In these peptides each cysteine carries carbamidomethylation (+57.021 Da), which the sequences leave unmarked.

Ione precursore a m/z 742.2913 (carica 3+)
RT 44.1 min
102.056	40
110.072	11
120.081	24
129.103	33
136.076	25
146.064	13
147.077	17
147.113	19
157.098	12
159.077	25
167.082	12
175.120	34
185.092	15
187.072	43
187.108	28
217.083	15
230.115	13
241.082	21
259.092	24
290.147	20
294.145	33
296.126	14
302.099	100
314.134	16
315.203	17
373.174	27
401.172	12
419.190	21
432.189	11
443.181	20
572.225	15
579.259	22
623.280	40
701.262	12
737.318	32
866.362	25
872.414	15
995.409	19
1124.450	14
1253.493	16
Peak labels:
- 102.056: imm E
- 120.081: imm F
- 157.098: internal PS-CO
- 159.077: a2
- 167.082: internal PS-H2O
- 175.120: y1
- 185.092: internal PS
- 187.072: b2
- 217.083: internal SE
- 241.082: internal EE-H2O
- 259.092: internal EE
- 290.147: y2
- 296.126: internal PSE-H2O
- 302.099: b3
- 314.134: internal PSE
- 373.174: a4
- 401.172: b4
- 419.190: y3
- 443.181: internal PSEE
- 572.225: internal PSEEE
- 623.280: y5
- 701.262: internal PSEEEE
- 737.318: y6
- 866.362: y7
- 995.409: y8
- 1124.450: y9
- 1253.493: y10
Leading candidate: GEDVPSEEEEEEENGFEDR, probability 0.99
Modifications: none
Elemental formula: C89H129N23O44
Theoretical neutral mass: 2223.8564 Da
Backbone bonds with an ion: 12 of 18
Protein match: RNA-binding protein NOB1 (NOB1, Q9ULX3)
Residues: 179-197
Measured neutral mass: 2223.852 Da

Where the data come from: The sample material stems from Homo sapiens. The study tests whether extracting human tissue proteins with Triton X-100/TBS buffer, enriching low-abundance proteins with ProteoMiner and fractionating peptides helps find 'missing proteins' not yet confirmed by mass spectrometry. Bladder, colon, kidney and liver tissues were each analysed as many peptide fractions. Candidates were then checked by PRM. The sample: material: kidney tissue; method: LC-MS/MS, Q Exactive HF. Protease: trypsin. How were the ions fragmented? By HCD.